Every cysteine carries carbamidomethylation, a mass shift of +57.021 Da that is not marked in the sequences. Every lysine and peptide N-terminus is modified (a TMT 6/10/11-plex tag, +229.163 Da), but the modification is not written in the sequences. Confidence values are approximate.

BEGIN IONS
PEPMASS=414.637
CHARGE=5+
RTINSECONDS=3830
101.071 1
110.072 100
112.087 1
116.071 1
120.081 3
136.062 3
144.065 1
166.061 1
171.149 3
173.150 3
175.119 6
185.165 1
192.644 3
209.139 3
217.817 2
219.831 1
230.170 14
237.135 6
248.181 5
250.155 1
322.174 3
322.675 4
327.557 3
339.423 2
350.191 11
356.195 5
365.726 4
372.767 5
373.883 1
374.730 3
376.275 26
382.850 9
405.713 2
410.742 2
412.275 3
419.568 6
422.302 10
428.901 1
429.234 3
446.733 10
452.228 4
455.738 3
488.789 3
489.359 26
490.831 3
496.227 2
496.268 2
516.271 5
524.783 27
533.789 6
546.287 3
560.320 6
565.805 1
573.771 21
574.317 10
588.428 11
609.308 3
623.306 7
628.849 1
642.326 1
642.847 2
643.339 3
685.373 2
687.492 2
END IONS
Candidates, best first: {"RRHS[+79.9663]GQDVHVVLK": 0.99}
Modified residues: phosphorylation on S4
Molecular formula: C81[13C]8H152N27[15N]2O25P
Monoisotopic mass: 2068.1461 Da
Intensity explained: 64%
Source protein: NSFL1 cofactor p47 (Nsfl1c, Q9CZ44)
Protein's organism: Mus musculus
Residues whose order the peaks leave open: R1-G5, Q6-D7
Assignments:
| m/z | ion |
|---|---|
| 101.071 | imm. Q |
| 110.072 | imm. H |
| 112.087 | imm. R-17 |
| 209.139 | int. VH-28 |
| 230.170 | intact tag |
| 237.135 | int. VH |
| 374.730 | b(4)-98^2 |
| 376.275 | y(1) |
| 382.850 | b(7)^3 |
| 452.228 | b(5)^2 |
| 489.359 | y(2) |
| 524.783 | b(7)-98^2 |
| 573.771 | b(7)^2 |
| 574.317 | b(8)-98^2 |
| 588.428 | y(3) |
| 623.306 | b(8)^2 |
| 642.847 | b(9)-98^2 |
| 687.492 | y(4) |

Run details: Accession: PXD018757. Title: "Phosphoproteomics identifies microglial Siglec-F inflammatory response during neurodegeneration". Sample: Mus musculus. Sample details: method: TMT labelled, phosphopeptide enrichment, LC-MS/MS. Cleavage enzyme: trypsin. For these spectra the fragmentation method was HCD.